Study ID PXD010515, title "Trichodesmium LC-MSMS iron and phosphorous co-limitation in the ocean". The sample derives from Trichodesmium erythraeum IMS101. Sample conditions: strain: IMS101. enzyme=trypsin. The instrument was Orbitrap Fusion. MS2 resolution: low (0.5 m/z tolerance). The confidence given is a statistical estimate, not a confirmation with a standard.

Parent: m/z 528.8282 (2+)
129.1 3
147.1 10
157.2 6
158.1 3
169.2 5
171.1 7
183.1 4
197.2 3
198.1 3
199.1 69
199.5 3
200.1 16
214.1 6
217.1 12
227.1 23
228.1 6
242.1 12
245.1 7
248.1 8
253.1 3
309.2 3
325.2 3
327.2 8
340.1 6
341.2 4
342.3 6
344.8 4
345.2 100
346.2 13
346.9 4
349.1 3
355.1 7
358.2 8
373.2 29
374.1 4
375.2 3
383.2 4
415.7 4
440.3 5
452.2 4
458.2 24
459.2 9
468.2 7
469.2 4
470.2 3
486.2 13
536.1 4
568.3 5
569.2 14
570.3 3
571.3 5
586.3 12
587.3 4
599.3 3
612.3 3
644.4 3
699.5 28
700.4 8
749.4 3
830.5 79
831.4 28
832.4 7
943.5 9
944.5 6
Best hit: LLMLQLPTK, 0.99
Calculated mass: 1055.6413 Da; Intensity explained: 67%; Backbone bonds with an ion: 8 of 8; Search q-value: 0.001; Organism: Trichodesmium erythraeum; Precursor neutral mass: 1055.642 Da; Peptide ends: one end was not made by the enzyme; Residues whose order the peaks leave open: none
Peak labels: 147.1 (y1), 248.1 (y2), 345.2 (y3), 458.2 (y4), 586.3 (y5), 699.5 (y6), 830.5 (y7), 943.5 (y8), 227.1 (b2), 358.2 (b3), 599.3 (b5), 129.1 (y1-H2O), 327.2 (y3-H2O), 440.3 (y4-H2O), 568.3 (y5-H2O), 569.2 (y5-NH3), 340.1 (b3-H2O), 199.1 (a2), 571.3 (a5), 459.2 (y4+i), 570.3 (y5-NH3+i), 587.3 (y5+i), 700.4 (y6+i), 831.4 (y7+i), 944.5 (y8+i)